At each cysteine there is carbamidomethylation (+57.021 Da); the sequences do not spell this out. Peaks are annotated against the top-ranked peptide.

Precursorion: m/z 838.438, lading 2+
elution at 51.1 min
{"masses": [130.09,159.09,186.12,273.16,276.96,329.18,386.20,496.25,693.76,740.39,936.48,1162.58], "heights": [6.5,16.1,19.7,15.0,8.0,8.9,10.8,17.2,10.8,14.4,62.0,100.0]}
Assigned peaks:
496.25,y3+ +WYK
936.48,y7+
1162.58,y9+ +PE
329.18,b4+
386.20,b5+ +G
740.39,b8+ +KPE
130.09,y1-NH3+
186.12,int. GK
273.16,int. SGK
159.09,Imm-W
Sequence: AGISGKPEPTIEWYK (confidence 0.90)
Molecular formula: C78H118N18O23
Backbone bonds with an ion: 5 of 14
Protein's organism: Mus musculus

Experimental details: In terms of species, the sample is from Mus musculus. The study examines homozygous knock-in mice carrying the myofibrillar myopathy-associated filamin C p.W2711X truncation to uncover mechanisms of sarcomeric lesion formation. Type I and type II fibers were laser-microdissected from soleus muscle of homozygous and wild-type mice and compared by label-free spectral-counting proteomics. Conditions of this sample: material: soleus muscle fiber sarcoplasm, laser-microdissected; extract: tryptic digest. The digestion used trypsin. Spectra from Q Exactive.